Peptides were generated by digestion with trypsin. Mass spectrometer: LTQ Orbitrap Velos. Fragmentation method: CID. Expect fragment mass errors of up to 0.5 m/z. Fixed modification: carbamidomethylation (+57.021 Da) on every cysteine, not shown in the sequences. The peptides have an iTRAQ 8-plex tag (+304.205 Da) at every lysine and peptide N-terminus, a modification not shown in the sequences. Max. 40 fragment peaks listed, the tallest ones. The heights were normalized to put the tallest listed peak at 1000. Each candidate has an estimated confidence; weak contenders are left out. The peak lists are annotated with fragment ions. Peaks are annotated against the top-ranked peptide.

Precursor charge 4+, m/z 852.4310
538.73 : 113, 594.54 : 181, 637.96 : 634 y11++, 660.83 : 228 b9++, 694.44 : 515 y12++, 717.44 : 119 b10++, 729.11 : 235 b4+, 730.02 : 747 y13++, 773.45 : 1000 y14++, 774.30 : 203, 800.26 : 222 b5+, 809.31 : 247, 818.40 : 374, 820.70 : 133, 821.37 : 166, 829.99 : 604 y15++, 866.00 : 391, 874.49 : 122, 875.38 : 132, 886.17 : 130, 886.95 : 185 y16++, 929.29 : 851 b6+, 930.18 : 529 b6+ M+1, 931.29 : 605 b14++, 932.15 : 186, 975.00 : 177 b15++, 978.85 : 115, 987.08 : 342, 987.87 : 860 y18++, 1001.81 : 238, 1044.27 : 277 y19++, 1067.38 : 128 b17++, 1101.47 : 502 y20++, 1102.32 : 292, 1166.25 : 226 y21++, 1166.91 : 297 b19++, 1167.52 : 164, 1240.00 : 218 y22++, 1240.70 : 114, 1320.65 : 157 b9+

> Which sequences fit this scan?
GFGYAEFEDLDSLLSALSLNEESLGNRR (confidence 99%)

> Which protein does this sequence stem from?
Eukaryotic translation initiation factor 4B (Eif4b, Q5RKG9, Rattus norvegicus), residues 138 to 165.

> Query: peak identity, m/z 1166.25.
The ion y21++ gives the peak at m/z 1166.25; it corresponds to the last 21 residues (EDLDSLLSALSLNEESLGNRR), charge 2+.

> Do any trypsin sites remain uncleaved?
1, located after R27.

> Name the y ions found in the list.
y11, y12, y13, y14, y15, y16, y18, y19, y20, y21 and y22.